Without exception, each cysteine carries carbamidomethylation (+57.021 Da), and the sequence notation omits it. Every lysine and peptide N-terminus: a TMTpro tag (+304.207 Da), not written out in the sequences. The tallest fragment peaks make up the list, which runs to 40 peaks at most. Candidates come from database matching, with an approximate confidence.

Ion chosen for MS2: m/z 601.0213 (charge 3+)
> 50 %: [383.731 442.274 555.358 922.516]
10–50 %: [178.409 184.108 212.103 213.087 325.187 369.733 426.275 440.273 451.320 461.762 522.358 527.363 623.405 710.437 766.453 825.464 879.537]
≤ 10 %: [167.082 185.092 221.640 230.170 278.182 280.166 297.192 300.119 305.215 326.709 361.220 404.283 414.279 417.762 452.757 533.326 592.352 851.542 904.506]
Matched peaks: PN-CO internal (184.11); PD-CO internal (185.09); PN internal (212.10); PD internal (213.09); b1++ (221.64); b2++ (278.18); PDS internal (300.12); whole tag (305.22); LPN internal (325.19); b3++ (326.71); b4++ (383.73); a1 (414.28); b5++ (440.27); b1 (442.27); y1 (451.32); y6-H2O++ (452.76); y6++ (461.76); y2 (522.36); a2 (527.36); b2 (555.36); y3 (623.41); y4 (710.44); b4 (766.45); y5 (825.46); a5 (851.54); b5 (879.54); y6-H2O (904.51); y6 (922.52)
Best hit: HLPNLPDSTAK (prob. 0.99)
Calculated monoisotopic mass: 1800.0391 Da
Bond coverage: 10 of 10
From protein: COP9 signalosome complex subunit 4 (COPS4, Q9BT78)
Observed mass: 1800.042 Da
Residues the ladder does not order: none

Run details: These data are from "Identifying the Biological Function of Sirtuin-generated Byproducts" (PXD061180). The sample material stems from Homo sapiens. Recorded for this sample: strain: HCT116; material: cell lysate; extract: soluble fraction after 48-58 °C heat gradient; multiplexed treatments: water control, O-acetyl-ADP-ribose, ADP-ribose, nicotinamide, NAD, AMP (1 mM each). The proteins had been digested by trypsin. The measurements used Orbitrap Fusion Lumos as the mass spectrometer and HCD for fragmentation.